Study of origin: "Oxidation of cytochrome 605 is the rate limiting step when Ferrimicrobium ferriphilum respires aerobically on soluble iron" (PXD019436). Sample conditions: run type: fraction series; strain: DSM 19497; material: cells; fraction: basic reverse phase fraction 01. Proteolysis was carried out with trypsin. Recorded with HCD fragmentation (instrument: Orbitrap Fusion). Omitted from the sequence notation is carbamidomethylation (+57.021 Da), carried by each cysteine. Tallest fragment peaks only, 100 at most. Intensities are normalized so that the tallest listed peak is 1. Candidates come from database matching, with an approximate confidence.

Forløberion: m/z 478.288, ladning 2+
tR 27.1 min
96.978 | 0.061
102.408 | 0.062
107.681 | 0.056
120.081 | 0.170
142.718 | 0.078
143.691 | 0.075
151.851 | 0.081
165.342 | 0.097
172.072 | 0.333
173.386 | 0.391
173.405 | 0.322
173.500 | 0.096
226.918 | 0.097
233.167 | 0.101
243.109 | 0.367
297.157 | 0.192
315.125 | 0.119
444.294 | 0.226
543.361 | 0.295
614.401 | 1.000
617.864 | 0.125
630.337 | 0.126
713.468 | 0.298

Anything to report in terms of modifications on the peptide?
No, nothing to report.

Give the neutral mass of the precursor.
It comes to 954.561 Da, via (m/z − 1.00728) × 2.

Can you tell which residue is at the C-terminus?
Arginine (R).

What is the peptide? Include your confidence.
{"GNAVAVLVGR": "99%"}

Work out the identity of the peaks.
b(2) at 172.07, b(3) at 243.11, y(4) at 444.29, y(5) at 543.36, y(6) at 614.40, y(7) at 713.47

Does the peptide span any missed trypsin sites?
No, none.

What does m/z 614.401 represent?
m/z 614.401: y(6), the last 6 residues (AVLVGR), charge 1+.

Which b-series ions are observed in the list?
b2 and b3.

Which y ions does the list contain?
y4, y5, y6 and y7.